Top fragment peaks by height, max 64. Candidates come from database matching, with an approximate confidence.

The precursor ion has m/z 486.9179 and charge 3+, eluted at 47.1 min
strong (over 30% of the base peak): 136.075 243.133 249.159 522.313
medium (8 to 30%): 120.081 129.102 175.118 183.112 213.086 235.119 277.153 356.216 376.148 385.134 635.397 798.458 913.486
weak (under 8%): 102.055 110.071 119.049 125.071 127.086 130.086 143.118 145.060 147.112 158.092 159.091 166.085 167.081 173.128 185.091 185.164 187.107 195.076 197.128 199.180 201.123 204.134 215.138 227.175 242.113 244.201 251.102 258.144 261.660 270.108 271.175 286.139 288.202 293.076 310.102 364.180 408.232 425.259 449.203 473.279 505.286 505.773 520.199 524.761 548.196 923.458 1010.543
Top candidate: YLD[Carbamidomethyl]PDYLPHLR [tentative] or [Carbamidomethyl]-YLDPDYLPHLR [doubtful]
Source protein: FAS1 domain-containing protein (PHATR_10261, B5Y5J0)
Residues: 66-76
Identified fragments for the leading candidate:
ion	m/z
imm. H	110.071
imm. Y	136.075
y1-NH3	158.092
y1	175.118
int. PD-CO	185.091
int. PD	213.086
int. PH	235.119
int. D[Carbamidomethyl]P-CO	242.113
a2	249.159
int. LD[Carbamidomethyl]-CO	258.144
y4 2+	261.660
int. D[Carbamidomethyl]P	270.108
y2-NH3	271.175
b2	277.153
int. LD[Carbamidomethyl]	286.139
y2	288.202
int. PDY	376.148
int. D[Carbamidomethyl]PD	385.134
y3-NH3	408.232
y3	425.259
b3	449.203
y4-NH3	505.286
y8 2+	505.773
y4	522.313
int. D[Carbamidomethyl]PDY	548.196
y5	635.397
y6	798.458
y7	913.486
y8	1010.543

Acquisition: This sample is of Phaeodactylum tricornutum origin. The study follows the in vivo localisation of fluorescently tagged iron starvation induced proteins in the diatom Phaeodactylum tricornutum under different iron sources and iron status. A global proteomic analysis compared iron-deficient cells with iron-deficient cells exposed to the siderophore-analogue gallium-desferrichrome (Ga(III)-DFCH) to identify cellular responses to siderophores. Conditions of this sample: material: cells. The digest was prepared with trypsin. Source instrument: Q Exactive Plus.